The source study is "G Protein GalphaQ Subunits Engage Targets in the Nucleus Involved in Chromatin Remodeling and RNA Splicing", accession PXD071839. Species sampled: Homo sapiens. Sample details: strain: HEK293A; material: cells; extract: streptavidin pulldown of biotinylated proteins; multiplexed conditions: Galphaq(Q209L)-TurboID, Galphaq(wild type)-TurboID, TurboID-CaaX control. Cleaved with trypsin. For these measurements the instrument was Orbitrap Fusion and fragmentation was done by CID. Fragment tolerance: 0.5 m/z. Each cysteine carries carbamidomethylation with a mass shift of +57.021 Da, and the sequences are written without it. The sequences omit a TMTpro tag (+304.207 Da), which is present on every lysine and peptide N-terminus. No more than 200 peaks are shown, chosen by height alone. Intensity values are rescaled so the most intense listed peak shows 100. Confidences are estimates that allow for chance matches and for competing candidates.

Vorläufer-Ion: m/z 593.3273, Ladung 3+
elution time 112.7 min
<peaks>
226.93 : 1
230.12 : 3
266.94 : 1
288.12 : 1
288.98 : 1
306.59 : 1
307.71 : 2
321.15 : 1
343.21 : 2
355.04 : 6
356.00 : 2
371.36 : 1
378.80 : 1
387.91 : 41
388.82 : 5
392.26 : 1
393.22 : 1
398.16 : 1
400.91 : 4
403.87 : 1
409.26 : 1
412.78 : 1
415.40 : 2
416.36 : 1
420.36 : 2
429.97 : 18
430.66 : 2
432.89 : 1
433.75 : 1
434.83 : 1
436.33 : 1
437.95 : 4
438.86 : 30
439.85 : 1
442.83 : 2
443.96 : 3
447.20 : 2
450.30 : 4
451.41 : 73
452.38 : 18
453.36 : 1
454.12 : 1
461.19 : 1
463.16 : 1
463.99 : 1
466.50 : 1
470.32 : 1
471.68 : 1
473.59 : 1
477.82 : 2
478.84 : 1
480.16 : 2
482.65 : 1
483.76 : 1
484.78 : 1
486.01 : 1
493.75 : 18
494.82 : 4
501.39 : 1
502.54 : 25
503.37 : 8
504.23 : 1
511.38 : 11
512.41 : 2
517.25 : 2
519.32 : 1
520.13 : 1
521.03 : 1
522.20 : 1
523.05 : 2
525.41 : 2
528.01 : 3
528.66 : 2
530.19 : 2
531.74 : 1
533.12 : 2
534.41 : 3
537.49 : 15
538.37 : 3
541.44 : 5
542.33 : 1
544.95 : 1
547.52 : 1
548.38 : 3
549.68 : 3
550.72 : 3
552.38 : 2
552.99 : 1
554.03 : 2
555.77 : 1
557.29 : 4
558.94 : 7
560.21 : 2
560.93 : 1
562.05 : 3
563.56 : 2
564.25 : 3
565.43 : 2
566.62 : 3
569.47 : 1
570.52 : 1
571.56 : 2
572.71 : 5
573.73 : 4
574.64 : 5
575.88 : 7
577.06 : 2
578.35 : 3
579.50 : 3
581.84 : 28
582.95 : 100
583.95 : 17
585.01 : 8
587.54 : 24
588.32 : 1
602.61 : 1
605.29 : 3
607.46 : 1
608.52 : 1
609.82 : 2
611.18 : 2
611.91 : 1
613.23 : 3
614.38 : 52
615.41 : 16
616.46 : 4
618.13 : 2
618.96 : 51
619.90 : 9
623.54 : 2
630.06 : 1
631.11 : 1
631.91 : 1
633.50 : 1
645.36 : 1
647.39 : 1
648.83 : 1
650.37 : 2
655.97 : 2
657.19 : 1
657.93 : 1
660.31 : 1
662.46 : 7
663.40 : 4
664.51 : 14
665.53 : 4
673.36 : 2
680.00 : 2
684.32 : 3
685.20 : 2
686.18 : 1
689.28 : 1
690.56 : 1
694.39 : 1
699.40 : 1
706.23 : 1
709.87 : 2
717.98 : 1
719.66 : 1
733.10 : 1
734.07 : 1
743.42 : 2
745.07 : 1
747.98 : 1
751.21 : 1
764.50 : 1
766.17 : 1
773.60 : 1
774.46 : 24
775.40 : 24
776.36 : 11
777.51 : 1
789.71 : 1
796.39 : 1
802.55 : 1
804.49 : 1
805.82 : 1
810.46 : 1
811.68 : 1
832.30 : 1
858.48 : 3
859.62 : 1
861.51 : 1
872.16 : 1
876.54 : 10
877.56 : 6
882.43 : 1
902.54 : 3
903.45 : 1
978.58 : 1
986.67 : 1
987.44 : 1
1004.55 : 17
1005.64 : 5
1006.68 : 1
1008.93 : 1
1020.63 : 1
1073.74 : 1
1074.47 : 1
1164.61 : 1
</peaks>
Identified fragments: 582.95 (b7(2+)), 451.41 (y1), 614.38 (y2), 387.91 (y3(2+)), 438.86 (b5(2+)), 502.54 (y5(2+)), 587.54 (prec-H2O(3+)), 775.40 (b4), 774.46 (y3), 429.97 (b5-H2O(2+)), 452.38 (y1 13C), 1004.55 (b6), 615.41 (y2 13C), 664.51 (b8(2+)), 776.36 (b4 13C), 876.54 (b5), 558.94 (y6(2+)), 662.46 (b3), 877.56 (b5 13C), 1005.64 (b6 13C), 663.40 (b3 13C), 902.54 (y4), 858.48 (b5-H2O), 420.36 (b1), 623.54 (y7(2+)), 903.45 (y4 13C), 859.62 (b5-H2O 13C)
Best candidate: DLELTQCYK - 0.99
Chemical formula: C66[13C]14H130N14[15N]4O24S | Precursor mass error: +1.3 ppm | Matched intensity: 55% | Cleavages seen: 8 of 8 | Protein match: A-kinase anchor protein 9 (AKAP9, Q99996) | Position in protein: 2512-2520 | Species: Homo sapiens | Neutral mass: 1776.960 Da | Residues whose order the peaks leave open: none